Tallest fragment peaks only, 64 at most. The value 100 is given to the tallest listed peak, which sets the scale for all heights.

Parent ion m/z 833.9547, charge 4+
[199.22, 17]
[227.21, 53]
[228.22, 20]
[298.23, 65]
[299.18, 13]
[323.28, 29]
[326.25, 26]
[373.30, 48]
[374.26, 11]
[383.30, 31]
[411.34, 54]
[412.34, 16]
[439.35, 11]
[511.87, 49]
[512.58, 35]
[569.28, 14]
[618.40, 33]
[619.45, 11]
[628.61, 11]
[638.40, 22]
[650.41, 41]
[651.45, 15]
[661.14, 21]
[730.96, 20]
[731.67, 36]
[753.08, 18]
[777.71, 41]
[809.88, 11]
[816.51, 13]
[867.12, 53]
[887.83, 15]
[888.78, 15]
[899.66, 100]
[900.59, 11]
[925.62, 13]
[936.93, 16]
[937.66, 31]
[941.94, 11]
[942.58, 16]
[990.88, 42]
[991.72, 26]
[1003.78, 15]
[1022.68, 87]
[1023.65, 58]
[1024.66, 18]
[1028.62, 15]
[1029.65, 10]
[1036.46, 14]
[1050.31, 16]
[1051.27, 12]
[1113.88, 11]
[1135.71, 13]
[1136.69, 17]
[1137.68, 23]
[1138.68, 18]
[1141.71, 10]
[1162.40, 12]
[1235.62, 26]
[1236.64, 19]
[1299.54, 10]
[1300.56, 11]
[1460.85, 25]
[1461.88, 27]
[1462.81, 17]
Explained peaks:
y3 373.30
y8 925.62
y9 1022.68
y9 2+ 511.87
y10 1135.71
y13 1460.85
y13 2+ 730.96
y17 2+ 941.94
y18 2+ 990.88
y18 3+ 661.14
y23 3+ 867.12
y27 3+ 1003.78
b6 638.40
b19 2+ 1050.31
b12-H3PO4 2+ or y17 3+ 628.61
y24-H3PO4 2+ or y23 2+ 1299.54
precursor-H3PO4 4+ 809.88
y3 isotope 374.26
y9 isotope 1023.65
y13 isotope 1461.88
Interpretation: KVPEAIPPKPES[Phospho]PPPEVPEVLPPKEVVPEK
Assignment confidence: 75%
Not ruled out: anything else (25%)
Observed mass: 3331.790 Da

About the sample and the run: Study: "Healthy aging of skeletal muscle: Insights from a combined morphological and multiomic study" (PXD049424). Source organism: Homo sapiens. The sample: material: skeletal muscle biopsy; clinical group: healthy (no neuromuscular disorder); extract: whole tissue protein lysate, tryptic digest. Protein cleavage by trypsin. Mass spectrometer: Orbitrap Fusion Lumos. Fragmentation method: HCD. Fragment tolerance: 0.5 m/z.